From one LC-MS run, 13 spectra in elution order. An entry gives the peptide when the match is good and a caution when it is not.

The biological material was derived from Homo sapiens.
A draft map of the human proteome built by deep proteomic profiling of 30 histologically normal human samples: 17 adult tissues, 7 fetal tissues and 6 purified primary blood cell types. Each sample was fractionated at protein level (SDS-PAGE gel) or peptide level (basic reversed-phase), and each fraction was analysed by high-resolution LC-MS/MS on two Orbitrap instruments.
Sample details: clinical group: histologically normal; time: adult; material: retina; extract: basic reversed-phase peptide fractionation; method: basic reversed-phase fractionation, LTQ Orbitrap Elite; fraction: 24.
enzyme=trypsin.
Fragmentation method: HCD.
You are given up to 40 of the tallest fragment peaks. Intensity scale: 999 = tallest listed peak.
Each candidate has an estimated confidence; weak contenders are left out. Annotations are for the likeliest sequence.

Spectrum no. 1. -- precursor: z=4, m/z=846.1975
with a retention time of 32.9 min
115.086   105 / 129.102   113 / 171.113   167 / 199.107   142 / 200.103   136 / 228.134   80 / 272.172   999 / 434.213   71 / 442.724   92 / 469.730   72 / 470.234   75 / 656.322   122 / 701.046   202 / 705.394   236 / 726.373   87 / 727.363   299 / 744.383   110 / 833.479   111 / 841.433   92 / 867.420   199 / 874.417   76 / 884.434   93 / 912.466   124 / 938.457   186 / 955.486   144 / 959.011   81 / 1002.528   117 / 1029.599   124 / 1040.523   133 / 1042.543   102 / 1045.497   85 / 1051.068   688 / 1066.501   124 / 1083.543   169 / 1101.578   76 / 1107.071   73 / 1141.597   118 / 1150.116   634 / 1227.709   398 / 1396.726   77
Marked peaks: 705.39 -> y6, 833.48 -> y7, 1029.60 -> y9, 1227.71 -> y11, 959.01 -> y18^2+, 1002.53 -> y19^2+, 1051.07 -> y20^2+, 701.05 -> y20^3+, 1101.58 -> y21^2+, 1150.12 -> y22^2+, 656.32 -> b6, 727.36 -> b7, 884.43 -> b8, 442.72 -> b8^2+, 955.49 -> b9, 1083.54 -> b10, 129.10 -> y1-H2O, 1042.54 -> y20-NH3^2+, 1141.60 -> y22-NH3^2+, 867.42 -> b8-NH3, 434.21 -> b8-NH3^2+, 938.46 -> b9-NH3, 469.73 -> b9-NH3^2+, 1066.50 -> b10-NH3, 171.11 -> internal-PT-CO, 199.11 -> internal-PT, 200.10 -> internal-AQ, 470.23 -> b9-NH3^2+ isotope
Possible identities:
  KPETEAAR(+0.98)AQPTPSSSATQSKPTPVKPNYALK (very likely)
Calculated mass: 3380.7576 Da
Share of listed intensity explained: 71%
Species: Homo sapiens

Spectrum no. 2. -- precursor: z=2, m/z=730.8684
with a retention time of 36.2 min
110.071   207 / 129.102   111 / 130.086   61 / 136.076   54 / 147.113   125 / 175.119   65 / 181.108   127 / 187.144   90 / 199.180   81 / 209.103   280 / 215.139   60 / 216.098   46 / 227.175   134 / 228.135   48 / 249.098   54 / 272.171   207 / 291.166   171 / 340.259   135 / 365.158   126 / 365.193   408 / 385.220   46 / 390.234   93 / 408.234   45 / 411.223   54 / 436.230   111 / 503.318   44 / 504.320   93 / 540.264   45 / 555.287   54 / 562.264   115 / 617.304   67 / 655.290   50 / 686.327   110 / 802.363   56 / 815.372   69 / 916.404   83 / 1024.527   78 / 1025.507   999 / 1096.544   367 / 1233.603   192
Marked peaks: 175.12 -> y1, 272.17 -> y2, 555.29 -> y5, 686.33 -> y6, 815.37 -> y7, 1025.51 -> y9, 1096.54 -> y10, 1233.60 -> y11, 617.30 -> y11^2+, 228.14 -> b2, 365.19 -> b3, 436.23 -> b4, 540.26 -> y10-NH3^2+, 408.23 -> a4, 181.11 -> internal-HA-CO, 209.10 -> internal-HA, 411.22 -> internal-APLE, 110.07 -> imm. H
Possible identities:
  VQHAPLEMGPQ(+0.98)PR (near certain)
Calculated mass: 1459.7242 Da
Share of listed intensity explained: 64%
Species: Homo sapiens

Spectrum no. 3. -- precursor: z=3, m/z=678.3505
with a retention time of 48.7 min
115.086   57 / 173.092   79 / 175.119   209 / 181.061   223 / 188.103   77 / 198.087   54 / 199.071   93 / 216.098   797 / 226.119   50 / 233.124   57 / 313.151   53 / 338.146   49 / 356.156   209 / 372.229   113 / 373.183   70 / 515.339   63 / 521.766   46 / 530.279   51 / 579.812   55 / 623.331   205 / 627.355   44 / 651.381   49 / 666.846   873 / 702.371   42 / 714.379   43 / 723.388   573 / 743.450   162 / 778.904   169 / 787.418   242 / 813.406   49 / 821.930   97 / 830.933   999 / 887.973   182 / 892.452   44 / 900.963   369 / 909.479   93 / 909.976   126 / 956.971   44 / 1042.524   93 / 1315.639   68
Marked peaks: 175.12 -> y1, 515.34 -> y4, 743.45 -> y6, 372.23 -> y6^2+, 530.28 -> y9^2+, 579.81 -> y10^2+, 623.33 -> y11^2+, 666.85 -> y12^2+, 723.39 -> y13^2+, 787.42 -> y14^2+, 830.93 -> y15^2+, 909.48 -> y16^2+, 216.10 -> b2, 373.18 -> b3, 627.36 -> y5-NH3, 1042.52 -> y9-NH3, 521.77 -> y9-NH3^2+, 714.38 -> y13-H2O^2+, 778.90 -> y14-NH3^2+, 821.93 -> y15-H2O^2+, 900.96 -> y16-NH3^2+, 198.09 -> b2-H2O, 199.07 -> b2-NH3, 356.16 -> b3-NH3, 188.10 -> a2, 909.98 -> y16^2+ isotope
Possible identities:
  SQR(+0.98)SQISSVNSDVEALRR (near certain)
Calculated mass: 2032.0297 Da
Share of listed intensity explained: 85%
Species: Homo sapiens

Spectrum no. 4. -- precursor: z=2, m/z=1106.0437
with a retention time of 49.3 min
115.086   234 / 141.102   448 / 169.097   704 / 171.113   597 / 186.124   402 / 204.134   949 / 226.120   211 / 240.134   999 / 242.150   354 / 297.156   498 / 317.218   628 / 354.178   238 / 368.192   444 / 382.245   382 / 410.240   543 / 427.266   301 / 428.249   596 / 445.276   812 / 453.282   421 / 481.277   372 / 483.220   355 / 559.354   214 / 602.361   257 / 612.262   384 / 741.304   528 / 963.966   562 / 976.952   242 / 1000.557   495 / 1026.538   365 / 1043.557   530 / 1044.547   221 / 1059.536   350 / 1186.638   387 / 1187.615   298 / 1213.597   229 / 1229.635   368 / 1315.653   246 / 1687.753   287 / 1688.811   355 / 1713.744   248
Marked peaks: 204.13 -> y2, 317.22 -> y3, 445.28 -> y4, 602.36 -> y5, 1043.56 -> y9, 1229.64 -> y10, 171.11 -> b2, 242.15 -> b3, 410.24 -> b5, 481.28 -> b6, 186.12 -> y2-H2O, 427.27 -> y4-H2O, 428.25 -> y4-NH3, 1026.54 -> y9-NH3, 976.95 -> y18-NH3^2+, 382.25 -> a5, 453.28 -> a6, 226.12 -> internal-GAP, 240.13 -> internal-APA, 297.16 -> internal-GAPA, 354.18 -> internal-PAAGG, 483.22 -> internal-PAAGGE
Possible identities:
  LGAPAAGGEEEWGQQQR(+0.98)QLGK (likely)
  LGAPAAGGEEEWGQQQRQ(+0.98)LGK (long shot)
Species: Homo sapiens

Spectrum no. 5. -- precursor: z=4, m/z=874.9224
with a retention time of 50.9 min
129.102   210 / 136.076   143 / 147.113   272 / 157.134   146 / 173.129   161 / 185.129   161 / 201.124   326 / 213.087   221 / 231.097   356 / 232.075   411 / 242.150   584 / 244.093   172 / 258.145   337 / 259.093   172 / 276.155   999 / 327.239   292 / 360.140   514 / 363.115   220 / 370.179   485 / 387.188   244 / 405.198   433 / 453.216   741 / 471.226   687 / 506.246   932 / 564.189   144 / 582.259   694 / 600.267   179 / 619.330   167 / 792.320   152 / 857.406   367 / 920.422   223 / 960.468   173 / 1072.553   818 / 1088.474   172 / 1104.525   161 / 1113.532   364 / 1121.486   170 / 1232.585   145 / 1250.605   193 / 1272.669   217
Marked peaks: 147.11 -> y1, 276.16 -> y2, 405.20 -> y3, 792.32 -> y6, 920.42 -> y7, 1232.59 -> y10, 1113.53 -> y19^2+, 857.41 -> y22^3+, 185.13 -> b2, 242.15 -> b3, 129.10 -> y1-H2O, 258.15 -> y2-H2O, 387.19 -> y3-H2O, 157.13 -> a2
Possible identities:
  LAGIENQSLDQTPQSHSSEQIQAIKEEEEEK via the M+1 peak (toss-up)
  LAGIEN(+0.98)QSLDQTPQSHSSEQIQAIKEEEEEK (long shot)
  LAGIENQ(+0.98)SLDQTPQSHSSEQIQAIKEEEEEK (long shot)
  LAGIENQSLDQ(+0.98)TPQSHSSEQIQAIKEEEEEK (long shot)
Species: Homo sapiens

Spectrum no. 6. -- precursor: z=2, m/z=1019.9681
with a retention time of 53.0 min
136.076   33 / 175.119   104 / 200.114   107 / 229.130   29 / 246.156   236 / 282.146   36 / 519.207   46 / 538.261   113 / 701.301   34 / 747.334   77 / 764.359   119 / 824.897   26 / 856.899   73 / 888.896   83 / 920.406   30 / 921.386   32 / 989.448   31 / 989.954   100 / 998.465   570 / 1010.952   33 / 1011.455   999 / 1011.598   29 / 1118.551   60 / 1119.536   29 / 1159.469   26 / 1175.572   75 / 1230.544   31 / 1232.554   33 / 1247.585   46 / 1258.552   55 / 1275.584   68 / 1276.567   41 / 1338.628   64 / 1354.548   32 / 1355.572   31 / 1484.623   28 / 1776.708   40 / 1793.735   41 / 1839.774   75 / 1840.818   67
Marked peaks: 175.12 -> y1, 246.16 -> y2, 538.26 -> y4, 764.36 -> y6, 1118.55 -> y10, 1175.57 -> y11, 1338.63 -> y12, 920.41 -> y17^2+, 200.11 -> b1, 701.30 -> b6, 921.39 -> b8, 1275.58 -> b12, 229.13 -> y2-NH3, 747.33 -> y6-NH3, 1159.47 -> b11-NH3, 1258.55 -> b12-NH3, 1247.59 -> a12, 1010.95 -> parent-H2O^2+, 1011.46 -> parent-NH3^2+, 519.21 -> internal-PEYE, 136.08 -> imm. Y
Possible identities:
  (+43.01)-RPMSGEYGPASVPEYEAR (very likely)
Calculated mass: 2037.9214 Da
Share of listed intensity explained: 63%
Species: Homo sapiens

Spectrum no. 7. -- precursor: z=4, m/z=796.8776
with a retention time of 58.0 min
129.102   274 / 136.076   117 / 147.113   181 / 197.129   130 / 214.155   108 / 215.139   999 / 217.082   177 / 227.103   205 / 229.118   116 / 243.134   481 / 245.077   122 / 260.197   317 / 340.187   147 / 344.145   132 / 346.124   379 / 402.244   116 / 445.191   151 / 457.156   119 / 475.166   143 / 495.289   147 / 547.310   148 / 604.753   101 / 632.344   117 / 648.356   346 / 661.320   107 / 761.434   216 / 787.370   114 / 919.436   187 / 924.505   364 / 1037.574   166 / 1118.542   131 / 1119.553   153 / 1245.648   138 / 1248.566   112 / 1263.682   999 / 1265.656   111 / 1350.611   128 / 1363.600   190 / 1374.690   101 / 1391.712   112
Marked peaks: 147.11 -> y1, 260.20 -> y2, 547.31 -> y5, 648.36 -> y6, 761.43 -> y7, 924.51 -> y8, 1263.68 -> y11, 632.34 -> y11^2+, 243.13 -> b2, 129.10 -> y1-H2O, 215.14 -> a2, 217.08 -> internal-ES, 227.10 -> internal-PE, 229.12 -> internal-EV, 245.08 -> internal-ED, 340.19 -> internal-PEI, 346.12 -> internal-ESE, 445.19 -> internal-SEEV, 475.17 -> internal-ESEE, 136.08 -> imm. Y
Possible identities:
  IESEEVYHGTM(+15.99)EEDKQPEIYLTATDLK (very likely)
Calculated mass: 3183.4806 Da
Share of listed intensity explained: 70%
Species: Homo sapiens

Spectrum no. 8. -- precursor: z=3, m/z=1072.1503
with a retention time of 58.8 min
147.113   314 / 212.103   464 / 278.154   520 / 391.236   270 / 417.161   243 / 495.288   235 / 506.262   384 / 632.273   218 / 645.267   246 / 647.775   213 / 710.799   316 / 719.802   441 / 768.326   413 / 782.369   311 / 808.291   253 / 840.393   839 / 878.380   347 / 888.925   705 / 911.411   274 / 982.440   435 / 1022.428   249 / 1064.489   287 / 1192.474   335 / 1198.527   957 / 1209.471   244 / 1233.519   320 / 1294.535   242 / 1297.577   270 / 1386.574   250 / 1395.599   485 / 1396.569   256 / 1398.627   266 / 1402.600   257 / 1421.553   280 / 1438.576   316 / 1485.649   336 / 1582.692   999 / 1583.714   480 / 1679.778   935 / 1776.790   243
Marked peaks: 147.11 -> y1, 278.15 -> y2, 391.24 -> y3, 506.26 -> y4, 782.37 -> y6, 911.41 -> y7, 982.44 -> y8, 1198.53 -> y10, 1297.58 -> y11, 1398.63 -> y12, 1485.65 -> y13, 1582.69 -> y14, 1679.78 -> y15, 840.39 -> y15^2+, 1776.79 -> y16, 888.93 -> y16^2+, 878.38 -> b8, 1022.43 -> b10, 1294.54 -> b12, 647.78 -> b12^2+, 1438.58 -> b14, 719.80 -> b14^2+, 768.33 -> b15^2+, 212.10 -> b3-H2O, 1421.55 -> b14-NH3, 710.80 -> b14-H2O^2+, 417.16 -> internal-SEAE
Possible identities:
  ASAPYNHHGSR(+0.98)DSGPPPSTVSEAEFEDIMK (toss-up)
  ASAPYN(+0.98)HHGSRDSGPPPSTVSEAEFEDIMK (toss-up)
Species: Homo sapiens

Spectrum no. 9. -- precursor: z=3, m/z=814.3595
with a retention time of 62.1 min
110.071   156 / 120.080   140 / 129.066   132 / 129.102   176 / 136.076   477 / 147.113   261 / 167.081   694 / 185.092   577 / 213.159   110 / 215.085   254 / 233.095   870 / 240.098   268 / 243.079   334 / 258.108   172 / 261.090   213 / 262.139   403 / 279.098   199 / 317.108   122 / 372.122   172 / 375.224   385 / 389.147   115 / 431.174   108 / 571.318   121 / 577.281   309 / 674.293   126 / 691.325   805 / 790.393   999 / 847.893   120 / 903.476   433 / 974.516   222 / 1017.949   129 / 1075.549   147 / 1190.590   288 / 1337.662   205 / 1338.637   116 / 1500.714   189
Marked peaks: 147.11 -> y1, 262.14 -> y2, 375.22 -> y3, 577.28 -> y5, 691.33 -> y6, 790.39 -> y7, 903.48 -> y8, 974.52 -> y9, 1190.59 -> y11, 1337.66 -> y12, 1500.71 -> y13, 261.09 -> b2, 129.10 -> y1-H2O, 674.29 -> y6-NH3, 1017.95 -> y18-NH3^2+, 243.08 -> b2-H2O, 372.12 -> b3-H2O, 233.10 -> a2, 213.16 -> internal-IV, 240.10 -> internal-EQ-H2O, 258.11 -> internal-EQ, 317.11 -> internal-NSD, 389.15 -> internal-MEQ, 431.17 -> internal-SDLD, 110.07 -> imm. H, 120.08 -> imm. F, 136.08 -> imm. Y
Possible identities:
  EMEQNN(+0.98)GHYFDTAIVNSDLDK (likely)
  EMEQN(+0.98)NGHYFDTAIVNSDLDK (long shot)
  EMEQ(+0.98)NNGHYFDTAIVNSDLDK (long shot)
  EMEQNNGHYFDTAIVNSDLDK via the M+1 peak (long shot)
Species: Homo sapiens

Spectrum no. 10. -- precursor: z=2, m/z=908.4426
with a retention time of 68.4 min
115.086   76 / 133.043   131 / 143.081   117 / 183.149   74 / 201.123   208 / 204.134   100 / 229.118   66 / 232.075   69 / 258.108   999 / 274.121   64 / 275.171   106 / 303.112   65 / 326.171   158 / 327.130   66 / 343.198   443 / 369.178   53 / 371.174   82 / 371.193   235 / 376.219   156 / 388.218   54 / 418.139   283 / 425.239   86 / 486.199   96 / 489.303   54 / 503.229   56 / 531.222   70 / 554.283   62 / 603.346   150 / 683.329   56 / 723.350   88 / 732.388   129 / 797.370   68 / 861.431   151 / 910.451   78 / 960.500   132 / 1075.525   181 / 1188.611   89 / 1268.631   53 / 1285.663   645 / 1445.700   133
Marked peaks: 204.13 -> y2, 275.17 -> y3, 376.22 -> y4, 489.30 -> y5, 603.35 -> y6, 732.39 -> y7, 861.43 -> y8, 960.50 -> y9, 1075.53 -> y10, 1188.61 -> y11, 1285.66 -> y12, 1445.70 -> y13, 723.35 -> y13^2+, 143.08 -> b2, 258.11 -> b3, 371.19 -> b4, 531.22 -> b5, 1268.63 -> y12-NH3, 115.09 -> a2, 343.20 -> a4, 503.23 -> a5, 201.12 -> internal-DI-CO, 229.12 -> internal-DI, 274.12 -> internal-IC(+57.02), 326.17 -> internal-PLD, 371.17 -> internal-IC(+57.02)P, 425.24 -> internal-PLDV, 486.20 -> internal-DIC(+57.02)P, 554.28 -> internal-PLDVE, 683.33 -> internal-PLDVEE, 133.04 -> imm. C(cam)
Possible identities:
  AADIC(+57.02)PLDVEENLTAGK (near certain)
Calculated mass: 1814.8720 Da
Share of listed intensity explained: 86%
Species: Homo sapiens

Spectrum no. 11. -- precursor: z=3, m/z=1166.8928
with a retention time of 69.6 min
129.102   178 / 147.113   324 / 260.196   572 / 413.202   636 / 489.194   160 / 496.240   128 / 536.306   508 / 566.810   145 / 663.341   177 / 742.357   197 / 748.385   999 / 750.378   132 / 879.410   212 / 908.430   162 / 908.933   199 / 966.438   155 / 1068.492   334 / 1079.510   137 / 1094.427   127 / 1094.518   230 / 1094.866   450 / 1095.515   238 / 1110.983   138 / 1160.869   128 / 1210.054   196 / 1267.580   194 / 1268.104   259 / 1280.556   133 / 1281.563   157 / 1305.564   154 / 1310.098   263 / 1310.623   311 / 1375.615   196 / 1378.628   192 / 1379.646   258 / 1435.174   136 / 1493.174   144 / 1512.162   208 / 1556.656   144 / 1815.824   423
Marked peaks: 147.11 -> y1, 260.20 -> y2, 536.31 -> y4, 748.39 -> y6, 1815.82 -> y15, 908.43 -> y15^2+, 1210.05 -> y21^2+, 1310.10 -> y23^2+, 1378.63 -> y24^2+, 1435.17 -> y25^2+, 1094.52 -> y29^3+, 742.36 -> b7, 879.41 -> b8, 966.44 -> b9, 1079.51 -> b10, 1375.62 -> b25^2+, 129.10 -> y1-H2O, 496.24 -> b5-H2O, 1160.87 -> parent-NH3^3+, 489.19 -> internal-PDFE, 663.34 -> internal-PSLDLH, 908.93 -> y15^2+ isotope
Possible identities:
  TDPSLDLHSLSSAETQPAQEELREDPDFEIK via the M+1 peak (very likely)
Calculated mass: 3496.6482 Da
Share of listed intensity explained: 59%
Species: Homo sapiens

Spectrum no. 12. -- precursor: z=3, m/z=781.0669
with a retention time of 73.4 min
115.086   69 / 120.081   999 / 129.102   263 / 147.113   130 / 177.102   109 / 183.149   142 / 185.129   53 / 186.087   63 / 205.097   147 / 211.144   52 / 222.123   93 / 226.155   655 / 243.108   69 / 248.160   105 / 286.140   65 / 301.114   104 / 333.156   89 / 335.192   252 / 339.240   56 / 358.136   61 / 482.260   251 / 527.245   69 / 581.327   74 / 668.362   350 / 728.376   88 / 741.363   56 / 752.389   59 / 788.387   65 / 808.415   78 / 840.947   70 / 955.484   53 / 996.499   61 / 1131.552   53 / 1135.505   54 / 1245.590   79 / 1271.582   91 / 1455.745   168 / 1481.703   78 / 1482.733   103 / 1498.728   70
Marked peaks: 147.11 -> y1, 248.16 -> y2, 335.19 -> y3, 482.26 -> y4, 581.33 -> y5, 668.36 -> y6, 205.10 -> b2, 333.16 -> b3, 129.10 -> y1-H2O, 808.42 -> y7-NH3, 955.48 -> y8-NH3, 1271.58 -> y11-NH3, 741.36 -> y13-NH3^2+, 996.50 -> y18-NH3^2+, 177.10 -> a2, 183.15 -> internal-LP-CO, 186.09 -> internal-GQ, 211.14 -> internal-LP, 226.16 -> internal-PK, 243.11 -> internal-GQG, 286.14 -> internal-GDL, 301.11 -> internal-QGD, 339.24 -> internal-LPK, 358.14 -> internal-GQGD, 527.25 -> internal-PINSD, 120.08 -> imm. F
Possible identities:
  FGQGDLPKPINSDFR(+0.98)SVFSTK (very likely)
  FGQGDLPKPIN(+0.98)SDFRSVFSTK (long shot)
Calculated mass: 2340.1750 Da
Share of listed intensity explained: 80%
Species: Homo sapiens

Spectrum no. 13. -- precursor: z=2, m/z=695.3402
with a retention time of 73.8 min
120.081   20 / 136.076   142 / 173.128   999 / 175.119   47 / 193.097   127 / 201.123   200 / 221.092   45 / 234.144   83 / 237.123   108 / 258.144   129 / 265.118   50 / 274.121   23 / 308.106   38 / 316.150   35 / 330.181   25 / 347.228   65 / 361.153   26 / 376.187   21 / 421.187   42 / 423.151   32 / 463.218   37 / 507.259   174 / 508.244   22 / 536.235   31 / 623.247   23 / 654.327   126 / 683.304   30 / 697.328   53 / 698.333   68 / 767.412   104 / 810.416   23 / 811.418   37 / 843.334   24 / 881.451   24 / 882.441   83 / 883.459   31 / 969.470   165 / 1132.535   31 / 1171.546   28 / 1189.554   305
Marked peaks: 234.14 -> y2, 347.23 -> y3, 507.26 -> y4, 654.33 -> y5, 767.41 -> y6, 882.44 -> y7, 969.47 -> y8, 1132.54 -> y9, 1189.55 -> y10, 201.12 -> b2, 258.14 -> b3, 508.24 -> b5, 1171.55 -> y10-H2O, 173.13 -> a2, 193.10 -> internal-GY-CO, 221.09 -> internal-GY, 274.12 -> internal-C(+57.02)L, 308.11 -> internal-FC(+57.02), 316.15 -> internal-SDL, 361.15 -> internal-C(+57.02)LS, 376.19 -> internal-DLF, 421.19 -> internal-LFC(+57.02), 423.15 -> internal-GYSD, 463.22 -> internal-SDLF, 120.08 -> imm. F, 136.08 -> imm. Y
Possible identities:
  SIGYSDLFC(+57.02)LSK (very likely)
  SLGYSDLFC(+57.02)LSK (long shot)
Calculated mass: 1388.6646 Da
Share of listed intensity explained: 84%